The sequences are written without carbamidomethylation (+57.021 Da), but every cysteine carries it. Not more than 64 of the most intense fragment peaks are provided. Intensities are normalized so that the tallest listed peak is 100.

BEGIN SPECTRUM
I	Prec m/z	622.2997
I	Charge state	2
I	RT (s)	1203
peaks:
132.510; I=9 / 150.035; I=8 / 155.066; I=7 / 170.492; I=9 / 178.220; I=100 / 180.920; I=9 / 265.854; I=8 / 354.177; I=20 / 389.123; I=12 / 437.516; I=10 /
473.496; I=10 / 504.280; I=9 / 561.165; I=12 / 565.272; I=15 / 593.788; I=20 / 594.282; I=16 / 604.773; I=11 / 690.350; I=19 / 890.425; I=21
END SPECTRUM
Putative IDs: {"(pyro)-QK(gg)AEADKNDK": "probable, 90%"}
Elemental formula: C50H82N16O21
Intensity explained: 21%
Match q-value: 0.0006
Precursor neutral mass: 1242.585 Da
Residues the ladder does not order: Q1-K2, A3-E4, A5-D6, K7-K10
Assignments: 890.43 (y(8)), 354.18 (b(2)), 690.35 (y(6)), 504.28 (y(4))

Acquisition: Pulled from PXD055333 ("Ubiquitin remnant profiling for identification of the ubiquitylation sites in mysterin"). This one is from Homo sapiens. Sample conditions: strain: HEK293T; material: cells; genotype: mysterin wild type overexpression; extract: K-ε-GG ubiquitin remnant peptide enrichment. Digestion was done with trypsin. Setup: Orbitrap Fusion Lumos, HCD.